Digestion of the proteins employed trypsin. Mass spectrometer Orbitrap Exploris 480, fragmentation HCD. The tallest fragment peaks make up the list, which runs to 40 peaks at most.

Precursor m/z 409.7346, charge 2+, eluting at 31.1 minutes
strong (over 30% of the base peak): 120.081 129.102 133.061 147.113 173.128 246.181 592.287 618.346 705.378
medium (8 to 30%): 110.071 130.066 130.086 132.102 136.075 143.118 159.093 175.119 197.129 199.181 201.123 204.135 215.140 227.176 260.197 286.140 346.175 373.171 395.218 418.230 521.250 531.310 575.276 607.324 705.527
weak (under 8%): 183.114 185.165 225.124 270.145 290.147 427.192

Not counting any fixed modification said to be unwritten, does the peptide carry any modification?
Negative.

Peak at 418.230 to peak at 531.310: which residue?
The two peaks differ by 113.080; this matches leucine or isoleucine (L/I), residue mass 113.084.

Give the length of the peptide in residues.
8 residues.

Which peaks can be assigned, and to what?
y1-H2O (129.102) | y1-NH3 (130.086) | y1 (147.113) | a2 (173.128) | b2-H2O (183.114) | b2 (201.123) | y2 (246.181) | b3-H2O (270.145) | internal-LGD (286.140) | internal-SLGD (373.171) | y4 (418.230) | y5 (531.310) | y6 (618.346) | y7 (705.378)

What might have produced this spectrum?
ISSLGDVK (almost certain)

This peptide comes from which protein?
Methanethiol oxidase (SELENBP1, Q13228), residues 149 to 156.

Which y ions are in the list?
y1, y2, y4, y5, y6 and y7.

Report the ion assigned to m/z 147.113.
Ion: y1. m/z: 147.113. Corresponds to the last residue (K), charge 1+.